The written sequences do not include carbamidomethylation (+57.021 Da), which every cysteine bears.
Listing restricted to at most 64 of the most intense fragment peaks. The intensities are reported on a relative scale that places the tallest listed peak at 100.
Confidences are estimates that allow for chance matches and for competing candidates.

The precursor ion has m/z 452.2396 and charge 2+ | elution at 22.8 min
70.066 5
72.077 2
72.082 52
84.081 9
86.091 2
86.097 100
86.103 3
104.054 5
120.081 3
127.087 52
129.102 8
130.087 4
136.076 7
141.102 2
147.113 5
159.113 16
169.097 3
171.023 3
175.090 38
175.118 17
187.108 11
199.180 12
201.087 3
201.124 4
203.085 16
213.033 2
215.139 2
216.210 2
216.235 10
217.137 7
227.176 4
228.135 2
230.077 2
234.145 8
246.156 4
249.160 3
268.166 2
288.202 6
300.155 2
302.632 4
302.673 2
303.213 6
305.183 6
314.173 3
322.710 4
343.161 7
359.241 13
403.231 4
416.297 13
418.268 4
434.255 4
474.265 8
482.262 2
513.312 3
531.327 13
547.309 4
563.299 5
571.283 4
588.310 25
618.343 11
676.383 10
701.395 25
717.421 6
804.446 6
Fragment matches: 175.118 -> y(1); 246.156 -> y(2); 359.241 -> y(3); 474.265 -> y(4); 588.310 -> y(5); 701.395 -> y(6); 203.085 -> b(2); 571.283 -> y(5)-NH3; 175.090 -> a(2); 228.135 -> int LN; 230.077 -> int ND; 300.155 -> int DIA; 343.161 -> int LND; 86.097 -> imm(L/I); 104.054 -> imm(M)
Sequences that fit:
#1 AMLNDIAR [99%]
Modifications: none
Molecular formula: C37H66N12O12S
Calculated monoisotopic mass: 902.4644 Da
Error: +0.3 ppm
Matched intensity: 42%
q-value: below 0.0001
Species: Echinococcus multilocularis
Probably mixed in: VSVAELASK, 2+, precursor 452.26. Ions: 147.113 -> y(1); 187.108 -> b(2); 234.145 -> y(2); 305.183 -> y(3); 418.268 -> y(4); 547.309 -> y(5); 618.343 -> y(6); 804.446 -> y(8)

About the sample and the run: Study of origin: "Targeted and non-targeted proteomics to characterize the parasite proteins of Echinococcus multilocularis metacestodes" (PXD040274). The analysed material came from Echinococcus multilocularis. Recorded for this sample: material: metacestode vesicle tissue; method: nanoLC C18, Q Exactive, data-dependent label-free. enzyme=trypsin. Fragmentation was done with HCD.